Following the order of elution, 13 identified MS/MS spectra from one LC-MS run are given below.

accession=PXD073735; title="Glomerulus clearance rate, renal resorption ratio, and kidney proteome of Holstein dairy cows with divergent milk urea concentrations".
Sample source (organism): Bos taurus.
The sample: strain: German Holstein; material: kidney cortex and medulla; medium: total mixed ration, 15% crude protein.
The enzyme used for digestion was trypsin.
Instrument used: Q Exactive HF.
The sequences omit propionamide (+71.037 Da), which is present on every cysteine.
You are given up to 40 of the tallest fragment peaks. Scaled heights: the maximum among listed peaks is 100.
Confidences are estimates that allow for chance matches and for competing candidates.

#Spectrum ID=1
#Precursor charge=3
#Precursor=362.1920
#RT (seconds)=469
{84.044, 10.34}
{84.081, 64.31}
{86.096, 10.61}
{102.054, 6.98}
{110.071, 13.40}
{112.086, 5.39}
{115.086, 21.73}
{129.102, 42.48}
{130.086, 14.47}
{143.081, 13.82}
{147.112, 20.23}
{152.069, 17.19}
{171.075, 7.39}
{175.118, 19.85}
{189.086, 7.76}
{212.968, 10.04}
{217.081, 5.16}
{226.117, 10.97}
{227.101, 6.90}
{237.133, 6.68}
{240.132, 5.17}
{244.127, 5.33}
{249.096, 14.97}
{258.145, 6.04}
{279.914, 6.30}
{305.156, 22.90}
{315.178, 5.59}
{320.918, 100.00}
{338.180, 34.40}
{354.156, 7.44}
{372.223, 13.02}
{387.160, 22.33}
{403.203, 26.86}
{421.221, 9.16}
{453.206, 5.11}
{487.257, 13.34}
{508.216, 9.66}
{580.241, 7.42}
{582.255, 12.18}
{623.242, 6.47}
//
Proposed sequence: KDPDKEPQK (90%)
Marked peaks:
84.08: immonium K-NH3
129.10: y1-H2O
147.11: y1
130.09: y1-NH3
372.22: y3
226.12: b2-H2O
84.04: immonium E-H2O
421.22: y7++
102.05: immonium E
227.10: b2-NH3
258.15: y2-NH3
315.18: y5++
244.13: b2

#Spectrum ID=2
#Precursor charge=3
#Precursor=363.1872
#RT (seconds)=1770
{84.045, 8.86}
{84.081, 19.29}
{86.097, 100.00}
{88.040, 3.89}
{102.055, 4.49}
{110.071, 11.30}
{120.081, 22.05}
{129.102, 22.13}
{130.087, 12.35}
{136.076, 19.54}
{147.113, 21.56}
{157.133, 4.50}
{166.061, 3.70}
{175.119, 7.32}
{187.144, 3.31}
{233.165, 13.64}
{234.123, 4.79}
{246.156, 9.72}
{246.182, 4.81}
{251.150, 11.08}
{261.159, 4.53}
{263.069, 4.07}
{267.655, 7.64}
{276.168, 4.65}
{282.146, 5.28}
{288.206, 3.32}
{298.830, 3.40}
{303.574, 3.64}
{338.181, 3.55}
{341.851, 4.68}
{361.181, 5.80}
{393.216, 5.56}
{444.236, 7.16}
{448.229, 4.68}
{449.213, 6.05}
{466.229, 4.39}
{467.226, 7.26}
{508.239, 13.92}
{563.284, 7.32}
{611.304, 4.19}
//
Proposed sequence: LHSELDM[Oxidation]VK (99%)
Marked peaks:
86.10: immonium L/I
129.10: y1-H2O
147.11: y1
84.08: immonium K-NH3
508.24: y4
130.09: y1-NH3
110.07: immonium H
251.15: b2
84.05: immonium E-H2O
467.23: b4
449.21: b4-H2O
393.22: y3
246.18: y2
341.85: precursor-CH4SO+++
102.06: immonium E
263.07: int(DM[Oxidation])
88.04: immonium D
338.18: b3

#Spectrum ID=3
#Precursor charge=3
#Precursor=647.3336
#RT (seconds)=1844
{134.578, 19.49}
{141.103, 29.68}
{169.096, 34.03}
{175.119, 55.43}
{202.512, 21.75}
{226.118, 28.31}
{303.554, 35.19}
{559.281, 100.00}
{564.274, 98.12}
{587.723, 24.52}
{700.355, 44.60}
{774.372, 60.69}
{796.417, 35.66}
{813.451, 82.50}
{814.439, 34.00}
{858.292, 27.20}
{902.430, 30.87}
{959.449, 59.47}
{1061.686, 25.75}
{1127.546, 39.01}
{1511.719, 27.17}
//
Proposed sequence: KNPTTSALPAGGAQSPSAER (90%)
Marked peaks:
559.28: y5
564.27: y12++
813.45: b8
774.37: y7
959.45: y10
175.12: y1
700.36: b7
1127.55: y12
796.42: b8-NH3
169.10: int(PA)
902.43: y9
141.10: int(PA-CO)
226.12: b2-NH3

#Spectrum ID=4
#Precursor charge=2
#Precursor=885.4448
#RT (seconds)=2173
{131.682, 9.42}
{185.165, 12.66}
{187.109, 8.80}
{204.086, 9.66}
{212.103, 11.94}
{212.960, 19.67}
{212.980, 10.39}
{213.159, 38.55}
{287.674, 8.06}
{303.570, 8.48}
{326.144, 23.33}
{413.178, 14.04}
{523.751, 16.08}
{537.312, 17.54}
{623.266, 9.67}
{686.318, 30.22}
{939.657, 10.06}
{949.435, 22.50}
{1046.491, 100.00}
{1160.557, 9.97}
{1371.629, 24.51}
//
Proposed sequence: VLVSPNNPPGATSSCQK (90%)
Marked peaks:
1046.49: y10
213.16: b2
686.32: y13++
1371.63: y13
326.14: int(PNN)
949.44: y9
523.75: y10++
413.18: int(SPNN)
185.17: a2
212.10: int(PN)
187.11: int(VS)

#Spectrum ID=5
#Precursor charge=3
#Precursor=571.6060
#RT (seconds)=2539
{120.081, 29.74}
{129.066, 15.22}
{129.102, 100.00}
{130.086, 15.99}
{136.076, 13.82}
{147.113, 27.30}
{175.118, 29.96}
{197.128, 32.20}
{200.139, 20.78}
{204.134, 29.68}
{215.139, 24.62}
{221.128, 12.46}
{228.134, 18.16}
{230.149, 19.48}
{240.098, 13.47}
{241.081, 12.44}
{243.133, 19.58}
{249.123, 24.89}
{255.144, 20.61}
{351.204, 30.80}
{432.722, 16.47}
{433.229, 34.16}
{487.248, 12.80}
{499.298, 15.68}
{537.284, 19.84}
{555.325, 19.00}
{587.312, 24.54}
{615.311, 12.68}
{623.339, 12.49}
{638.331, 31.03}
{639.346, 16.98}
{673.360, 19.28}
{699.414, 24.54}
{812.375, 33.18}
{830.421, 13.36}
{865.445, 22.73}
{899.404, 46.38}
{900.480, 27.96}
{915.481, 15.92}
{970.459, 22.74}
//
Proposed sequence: TKQEQQASCTWFGK (99%)
Marked peaks:
129.10: y1-H2O
899.40: y7
812.38: y6
638.33: y5
351.20: y3
120.08: immonium F
204.13: y2
147.11: y1
587.31: a5
970.46: y8
537.28: y4
230.15: b2
130.09: y1-NH3
487.25: b4
615.31: b5

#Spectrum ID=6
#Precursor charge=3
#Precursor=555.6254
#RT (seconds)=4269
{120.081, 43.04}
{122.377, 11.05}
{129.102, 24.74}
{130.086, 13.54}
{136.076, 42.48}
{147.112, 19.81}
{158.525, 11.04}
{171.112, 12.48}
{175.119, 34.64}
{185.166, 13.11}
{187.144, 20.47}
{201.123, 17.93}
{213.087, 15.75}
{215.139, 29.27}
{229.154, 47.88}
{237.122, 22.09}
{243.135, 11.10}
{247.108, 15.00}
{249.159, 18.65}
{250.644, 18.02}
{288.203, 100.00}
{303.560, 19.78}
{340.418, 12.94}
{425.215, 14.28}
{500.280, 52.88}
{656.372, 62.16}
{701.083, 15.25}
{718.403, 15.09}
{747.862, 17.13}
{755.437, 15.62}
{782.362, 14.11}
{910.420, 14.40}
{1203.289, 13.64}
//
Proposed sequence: TPYYSVAQVGVPDLR (90%)
Marked peaks:
288.20: y2
656.37: y6
500.28: y4
136.08: immonium Y
175.12: y1
250.64: y4++
213.09: int(PD)
755.44: y7
910.42: b8
782.36: b7
171.11: a2

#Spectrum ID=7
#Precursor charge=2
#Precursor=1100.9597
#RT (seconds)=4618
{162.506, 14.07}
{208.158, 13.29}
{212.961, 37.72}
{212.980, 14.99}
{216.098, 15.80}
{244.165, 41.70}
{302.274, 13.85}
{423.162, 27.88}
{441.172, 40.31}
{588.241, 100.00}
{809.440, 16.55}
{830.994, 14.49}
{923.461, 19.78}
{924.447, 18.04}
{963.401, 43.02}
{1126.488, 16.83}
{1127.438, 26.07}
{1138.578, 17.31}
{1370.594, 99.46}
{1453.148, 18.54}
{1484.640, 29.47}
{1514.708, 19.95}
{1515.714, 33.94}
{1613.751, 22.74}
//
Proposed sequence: [Gln->pyro-Glu]-QNTNFENPFYSEMENEPK (90%)
Marked peaks:
588.24: b5
1370.59: y11
963.40: y8
244.17: y2
441.17: b4
1484.64: y12
423.16: b4-H2O
1126.49: y9
216.10: int(NT)

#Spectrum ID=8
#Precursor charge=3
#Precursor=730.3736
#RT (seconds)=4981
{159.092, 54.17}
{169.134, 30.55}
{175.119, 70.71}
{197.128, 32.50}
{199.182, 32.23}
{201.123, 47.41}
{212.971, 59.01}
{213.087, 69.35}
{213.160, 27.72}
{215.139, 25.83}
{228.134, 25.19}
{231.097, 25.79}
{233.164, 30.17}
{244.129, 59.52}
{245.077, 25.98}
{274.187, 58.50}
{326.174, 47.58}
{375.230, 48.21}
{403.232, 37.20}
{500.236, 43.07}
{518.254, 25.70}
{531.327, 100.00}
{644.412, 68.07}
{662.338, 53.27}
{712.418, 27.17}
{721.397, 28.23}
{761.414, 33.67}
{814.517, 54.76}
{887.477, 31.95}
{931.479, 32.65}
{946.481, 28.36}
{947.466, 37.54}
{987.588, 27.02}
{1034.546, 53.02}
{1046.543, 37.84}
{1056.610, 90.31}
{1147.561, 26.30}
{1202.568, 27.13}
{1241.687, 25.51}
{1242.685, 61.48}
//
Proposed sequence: ETSVTPSNMWGGQGLLGVSIR (90%)
Marked peaks:
531.33: y5
1056.61: y11
175.12: y1
213.09: b2-H2O
644.41: y6
1242.69: y12
244.13: int(GVS)
814.52: y8
159.09: immonium W
375.23: y3
201.12: int(VT)
500.24: b5-H2O
231.10: b2
518.25: b5

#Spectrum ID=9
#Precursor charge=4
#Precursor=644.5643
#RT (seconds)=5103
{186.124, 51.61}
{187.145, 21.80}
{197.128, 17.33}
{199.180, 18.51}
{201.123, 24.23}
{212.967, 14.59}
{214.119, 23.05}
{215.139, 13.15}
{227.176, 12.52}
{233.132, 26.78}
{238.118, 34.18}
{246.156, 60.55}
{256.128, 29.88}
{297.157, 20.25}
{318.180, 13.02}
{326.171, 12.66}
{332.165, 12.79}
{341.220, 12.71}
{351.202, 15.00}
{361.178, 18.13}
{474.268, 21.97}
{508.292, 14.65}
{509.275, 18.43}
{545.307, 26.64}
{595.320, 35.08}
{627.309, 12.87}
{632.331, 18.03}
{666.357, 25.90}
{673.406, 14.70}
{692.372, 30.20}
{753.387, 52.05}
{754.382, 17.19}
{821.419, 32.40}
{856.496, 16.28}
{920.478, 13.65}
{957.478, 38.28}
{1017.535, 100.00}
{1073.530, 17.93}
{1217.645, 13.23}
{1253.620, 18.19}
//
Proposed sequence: NVFTAVFQSQEAPAQGFSASFVSR (90%)
Marked peaks:
753.39: y7
186.12: a2
957.48: y9
595.32: y5
666.36: y6
214.12: b2
297.16: int(PAQ)
1253.62: y12
632.33: b6
508.29: y4
318.18: int(AVF)
627.31: y12++

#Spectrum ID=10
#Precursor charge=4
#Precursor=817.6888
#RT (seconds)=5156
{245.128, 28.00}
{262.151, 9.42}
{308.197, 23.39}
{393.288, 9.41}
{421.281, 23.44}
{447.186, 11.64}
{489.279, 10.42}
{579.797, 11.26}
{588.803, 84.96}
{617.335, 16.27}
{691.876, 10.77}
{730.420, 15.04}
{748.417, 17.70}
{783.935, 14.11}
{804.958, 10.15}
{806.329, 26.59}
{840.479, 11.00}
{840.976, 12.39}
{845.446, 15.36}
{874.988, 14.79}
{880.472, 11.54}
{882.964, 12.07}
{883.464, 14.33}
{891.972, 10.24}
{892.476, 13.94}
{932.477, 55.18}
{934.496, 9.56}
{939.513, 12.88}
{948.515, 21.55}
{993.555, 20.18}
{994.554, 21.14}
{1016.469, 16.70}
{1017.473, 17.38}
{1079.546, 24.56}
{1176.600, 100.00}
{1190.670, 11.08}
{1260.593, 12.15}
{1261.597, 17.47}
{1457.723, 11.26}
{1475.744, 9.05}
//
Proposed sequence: LPPLPSLTSQPHQVLASEPVPFSDLQQVSR (90%)
Marked peaks:
1176.60: y10
588.80: y10++
932.48: y8
245.13: int(PF)
1079.55: y9
421.28: b4
308.20: b3
948.52: b18++
748.42: b14++
617.34: y5
845.45: y7
730.42: y6
874.99: b17-H2O++
939.51: b18-H2O++
840.98: b16++ isotope
447.19: int(PFSD)
579.80: y10-H2O++
840.48: b16++
489.28: y4
804.96: b15++
262.15: y2
393.29: a4

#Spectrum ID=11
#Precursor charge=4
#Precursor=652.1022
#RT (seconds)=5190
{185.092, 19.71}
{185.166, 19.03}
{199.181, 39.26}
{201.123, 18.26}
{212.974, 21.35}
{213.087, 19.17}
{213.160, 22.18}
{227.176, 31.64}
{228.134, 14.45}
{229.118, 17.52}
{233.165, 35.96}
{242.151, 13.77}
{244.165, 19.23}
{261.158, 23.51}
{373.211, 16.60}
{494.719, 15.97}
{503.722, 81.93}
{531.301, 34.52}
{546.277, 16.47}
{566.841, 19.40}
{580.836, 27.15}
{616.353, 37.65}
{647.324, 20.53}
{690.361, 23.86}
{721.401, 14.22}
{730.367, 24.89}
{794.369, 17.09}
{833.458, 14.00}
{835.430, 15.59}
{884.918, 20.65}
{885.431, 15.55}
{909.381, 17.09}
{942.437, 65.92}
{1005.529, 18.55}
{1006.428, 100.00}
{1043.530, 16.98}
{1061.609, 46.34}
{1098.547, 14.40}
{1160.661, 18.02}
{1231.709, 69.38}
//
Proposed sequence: LLLAHPSITDVAVIGVPDM[Oxidation]TWGQR (90%)
Marked peaks:
1006.43: y8
503.72: y8++
1231.71: b12
942.44: y8-CH4SO
1061.61: b10
199.18: a2
616.35: b12++
531.30: b10++
227.18: b2
580.84: b11++
213.16: int(VI)
647.32: y5
185.09: int(PS)
213.09: int(PD)
185.17: int(VI-CO)
201.12: int(SI)
1160.66: b11
794.37: y6
909.38: y7
546.28: y4
494.72: y8-H2O++

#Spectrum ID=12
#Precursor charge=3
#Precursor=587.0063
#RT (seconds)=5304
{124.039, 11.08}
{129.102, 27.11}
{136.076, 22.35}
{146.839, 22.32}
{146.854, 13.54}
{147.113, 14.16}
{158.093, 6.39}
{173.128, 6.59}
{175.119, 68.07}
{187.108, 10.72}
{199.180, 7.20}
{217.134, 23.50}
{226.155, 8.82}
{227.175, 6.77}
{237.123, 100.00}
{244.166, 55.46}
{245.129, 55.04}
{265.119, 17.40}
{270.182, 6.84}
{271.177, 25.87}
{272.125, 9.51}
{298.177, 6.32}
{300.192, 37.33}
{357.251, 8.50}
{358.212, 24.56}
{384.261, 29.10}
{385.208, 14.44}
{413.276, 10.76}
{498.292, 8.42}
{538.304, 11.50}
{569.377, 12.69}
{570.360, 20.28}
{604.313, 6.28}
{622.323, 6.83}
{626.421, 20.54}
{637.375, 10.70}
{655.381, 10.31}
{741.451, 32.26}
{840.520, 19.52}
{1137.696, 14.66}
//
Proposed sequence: TYPFLPTVVDGVLLPK (99%)
Marked peaks:
237.12: a2
244.17: y2
300.19: int(TVV)
741.45: y7
129.10: y1-H2O
358.21: int(PFL)
136.08: immonium Y
626.42: y6
840.52: y8
265.12: b2
1137.70: y11
385.21: int(DGVL)
147.11: y1
655.38: int(PFLPTV)
272.13: int(VDG)
226.16: y2-H2O
357.25: y3
270.18: int(GVL)
622.32: b5
298.18: int(PTV)
604.31: b5-H2O

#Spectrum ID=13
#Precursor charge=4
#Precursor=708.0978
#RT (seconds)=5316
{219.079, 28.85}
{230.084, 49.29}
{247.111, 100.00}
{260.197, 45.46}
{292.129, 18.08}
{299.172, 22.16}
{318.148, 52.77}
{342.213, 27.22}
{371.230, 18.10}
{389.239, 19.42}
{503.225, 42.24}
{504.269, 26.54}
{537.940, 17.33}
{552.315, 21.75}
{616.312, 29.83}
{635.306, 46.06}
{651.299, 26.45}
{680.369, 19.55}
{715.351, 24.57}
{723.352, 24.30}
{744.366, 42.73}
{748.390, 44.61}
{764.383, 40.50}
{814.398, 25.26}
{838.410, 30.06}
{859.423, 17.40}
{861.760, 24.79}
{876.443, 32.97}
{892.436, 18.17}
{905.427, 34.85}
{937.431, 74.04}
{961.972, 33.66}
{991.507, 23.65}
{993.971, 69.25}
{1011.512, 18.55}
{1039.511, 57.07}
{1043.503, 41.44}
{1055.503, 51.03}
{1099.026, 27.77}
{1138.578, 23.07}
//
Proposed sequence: VM[Oxidation]AAGGLQVLGHM[Oxidation]HQEVYQIMDEIK (99%)
Marked peaks:
247.11: b2
937.43: y15++
993.97: y16++
1039.51: y8
318.15: b3
635.31: y5
260.20: y2
748.39: y6
744.37: b8
503.23: b6
1043.50: y17++
905.43: y15-CH4SO++
961.97: y16-CH4SO++
876.44: y7
616.31: b7
219.08: int(M[Oxidation]A)
1099.03: y18-NH3++
504.27: y4
861.76: y23+++
1138.58: y9
299.17: int(GLQ)
552.32: b7-CH4SO
680.37: b8-CH4SO
389.24: y3
1011.51: y17-CH4SO++
371.23: y3-H2O
292.13: int(YQ)
859.42: y7-NH3